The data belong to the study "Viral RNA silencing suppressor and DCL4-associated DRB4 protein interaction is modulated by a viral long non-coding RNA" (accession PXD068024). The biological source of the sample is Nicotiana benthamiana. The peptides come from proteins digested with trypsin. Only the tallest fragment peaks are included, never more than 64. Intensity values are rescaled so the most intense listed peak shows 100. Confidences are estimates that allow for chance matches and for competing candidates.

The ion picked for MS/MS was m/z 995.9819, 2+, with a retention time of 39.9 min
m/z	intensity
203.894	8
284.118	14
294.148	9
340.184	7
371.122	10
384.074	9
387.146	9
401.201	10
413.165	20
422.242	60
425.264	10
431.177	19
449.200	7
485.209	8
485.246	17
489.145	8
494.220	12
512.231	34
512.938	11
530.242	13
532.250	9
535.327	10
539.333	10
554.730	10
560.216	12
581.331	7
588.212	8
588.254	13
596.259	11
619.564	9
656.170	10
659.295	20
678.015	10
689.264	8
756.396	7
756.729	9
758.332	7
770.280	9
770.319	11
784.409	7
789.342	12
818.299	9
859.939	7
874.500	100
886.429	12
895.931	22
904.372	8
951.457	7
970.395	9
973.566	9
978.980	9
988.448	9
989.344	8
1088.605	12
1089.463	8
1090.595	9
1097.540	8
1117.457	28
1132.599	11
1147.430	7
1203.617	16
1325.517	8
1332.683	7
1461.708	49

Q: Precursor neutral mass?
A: Result 1989.949 Da; calc: (m/z − 1.00728) × 2.

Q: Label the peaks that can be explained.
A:
- y4, 422.24
- y5 +I, 535.33
- y8 +PEL, 874.50
- y9 +V, 973.57
- y10 +D, 1088.61
- y11 +D, 1203.62
- y12 +E, 1332.68
- y13 +E, 1461.71
- y16²⁺ +ETV, 895.93
- b4, 431.18
- b5 +V, 530.24
- b6 +E, 659.30
- b10, 1117.46
- b4-H2O, 413.17
- b5-H2O, 512.23
- b7-H2O, 770.32
- b12-H2O, 1325.52
- a10, 1089.46
- internal PEL, 340.18
- internal AETV, 401.20
- internal EEDD, 489.15

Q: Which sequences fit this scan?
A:
1) EAETVEEDDVPELIFAGK, probability 99%

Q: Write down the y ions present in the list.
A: y4, y5, y8, y9, y10, y11, y12, y13 and y16.